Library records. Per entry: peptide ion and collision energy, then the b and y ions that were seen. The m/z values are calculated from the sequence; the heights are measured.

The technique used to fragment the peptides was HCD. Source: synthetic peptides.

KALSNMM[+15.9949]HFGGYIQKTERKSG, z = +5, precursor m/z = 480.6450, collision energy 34
#1 163.071 / 22 [y2]
#2 200.139 / 22 [b2]
#3 224.137 / 7 [y4(2+)]
#4 269.156 / 5 [y7(3+)]
#5 291.166 / 7 [y3]
#6 313.223 / 34 [b3]
#7 339.182 / 15 [y6(2+)]
#8 349.537 / 11 [y9(3+)]
#9 400.255 / 22 [b4]
#10 403.230 / 66 [y7(2+)]
#11 403.891 / 4 [y10(3+)]
#12 422.898 / 6 [y11(3+)]
#13 441.905 / 4 [y12(3+)]
#14 447.267 / 21 [y4]
#15 465.220 / 14 [b8(2+)]
#16 467.259 / 63 [y8(2+)]
#17 490.928 / 8 [y13(3+)]
#18 514.298 / 22 [b5]
#19 523.801 / 61 [y9(2+)]
#20 536.615 / 43 [y14(3+)]
#21 538.754 / 7 [b9(2+)]
#22 567.265 / 12 [b10(2+)]
#23 576.310 / 38 [y5]
#24 585.626 / 16 [y15(3+)]
#25 595.776 / 51 [b11(2+)]
#26 605.333 / 12 [y10(2+)]
#27 608.636 / 13 [b16(3+)]
#28 629.306 / 19 [y16(3+)]
#29 633.844 / 17 [y11(2+)]
#30 662.354 / 70 [y12(2+)]
#31 667.321 / 12 [y17(3+)]
#32 677.358 / 100 [y6]
#33 696.331 / 24 [y18(3+)]
#34 735.889 / 44 [y13(2+)]
#35 775.393 / 6 [b20(3+)]
#36 804.418 / 27 [y14(2+)]
#37 805.453 / 48 [y7]
#38 933.511 / 15 [y8]

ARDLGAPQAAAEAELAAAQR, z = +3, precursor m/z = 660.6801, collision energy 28
#1 175.119 / 11 [y1]
#2 303.178 / 12 [y2]
#3 341.188 / 6 [b7(2+)]
#4 374.215 / 34 [y3]
#5 405.217 / 37 [b8(2+)]
#6 440.735 / 100 [b9(2+)]
#7 445.252 / 69 [y4]
#8 456.257 / 4 [b4]
#9 476.254 / 68 [b10(2+)]
#10 511.773 / 44 [b11(2+)]
#11 513.278 / 4 [b5]
#12 516.289 / 88 [y5]
#13 576.294 / 38 [b12(2+)]
#14 584.315 / 74 [b6]
#15 611.812 / 24 [b13(2+)]
#16 629.373 / 59 [y6]
#17 676.334 / 31 [b14(2+)]
#18 681.368 / 1 [b7]
#19 698.863 / 7 [y14(2+)]
#20 732.876 / 12 [b15(2+)]
#21 758.416 / 62 [y7]
#22 768.394 / 11 [b16(2+)]
#23 803.913 / 2 [b17(2+)]
#24 809.426 / 23 [b8]
#25 829.453 / 73 [y8]
#26 880.464 / 26 [b9]
#27 951.501 / 29 [b10]
#28 958.495 / 49 [y9]
#29 1022.538 / 19 [b11]
#30 1029.532 / 41 [y10]
#31 1100.569 / 13 [y11]
#32 1151.580 / 10 [b12]
#33 1171.607 / 9 [y12]
#34 1222.617 / 2 [b13]
#35 1351.660 / 5 [b14]

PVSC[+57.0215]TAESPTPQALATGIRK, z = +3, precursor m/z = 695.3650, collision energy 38
#1 147.113 / 92 [y1]
#2 197.128 / 98 [b2]
#3 284.160 / 29 [b3]
#4 303.214 / 19 [y2]
#5 323.206 / 13 [y6(2+)]
#6 444.191 / 23 [b4]
#7 473.319 / 18 [y4]
#8 527.822 / 57 [y10(2+)]
#9 545.239 / 16 [b5]
#10 574.367 / 39 [y5]
#11 616.276 / 20 [b6]
#12 645.404 / 100 [y6]
#13 745.319 / 35 [b7]
#14 758.488 / 57 [y7]
#15 829.525 / 100 [y8]
#16 832.351 / 36 [b8]
#17 957.584 / 31 [y9]
#18 1030.451 / 23 [b10]
#19 1054.637 / 81 [y10]
#20 1252.737 / 16 [y12]

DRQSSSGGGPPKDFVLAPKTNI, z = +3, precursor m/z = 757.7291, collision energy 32
#1 132.102 / 3 [y1]
#2 246.145 / 9 [y2]
#3 272.135 / 6 [b2]
#4 347.193 / 10 [y3]
#5 388.170 / 2 [b8(2+)]
#6 400.194 / 4 [b3]
#7 416.681 / 6 [b9(2+)]
#8 465.207 / 9 [b10(2+)]
#9 475.287 / 7 [y4]
#10 487.226 / 6 [b4]
#11 513.734 / 4 [b11(2+)]
#12 572.340 / 80 [y5]
#13 574.258 / 8 [b5]
#14 577.781 / 7 [b12(2+)]
#15 635.295 / 63 [b13(2+)]
#16 643.377 / 24 [y6]
#17 661.290 / 9 [b6]
#18 708.829 / 32 [b14(2+)]
#19 718.311 / 12 [b7]
#20 756.461 / 18 [y7]
#21 775.333 / 16 [b8]
#22 814.905 / 19 [b16(2+)]
#23 832.354 / 100 [b9]
#24 850.424 / 48 [b17(2+)]
#25 855.530 / 7 [y8]
#26 898.950 / 2 [b18(2+)]
#27 929.407 / 14 [b10]
#28 962.997 / 7 [b19(2+)]
#29 1002.598 / 6 [y9]
#30 1013.521 / 2 [b20(2+)]
#31 1117.625 / 6 [y10]
#32 1154.555 / 4 [b12]
#33 1269.582 / 4 [b13]
#34 1342.773 / 2 [y12]

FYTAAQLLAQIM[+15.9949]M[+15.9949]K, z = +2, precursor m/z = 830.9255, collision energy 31
#1 147.113 / 41 [y1]
#2 294.148 / 15 [y2]
#3 311.139 / 61 [b2]
#4 412.187 / 45 [b3]
#5 441.184 / 62 [y3]
#6 490.269 / 23 [y8(2+)]
#7 554.261 / 52 [b5]
#8 554.268 / 52 [y4]
#9 682.320 / 50 [b6]
#10 682.326 / 50 [y5]
#11 753.363 / 100 [y6]
#12 795.404 / 39 [b7]
#13 866.447 / 93 [y7]
#14 908.488 / 22 [b8]
#15 979.525 / 55 [b9]
#16 979.531 / 55 [y8]
#17 1107.583 / 34 [b10]
#18 1107.590 / 34 [y9]
#19 1178.627 / 41 [y10]
#20 1350.712 / 26 [y12]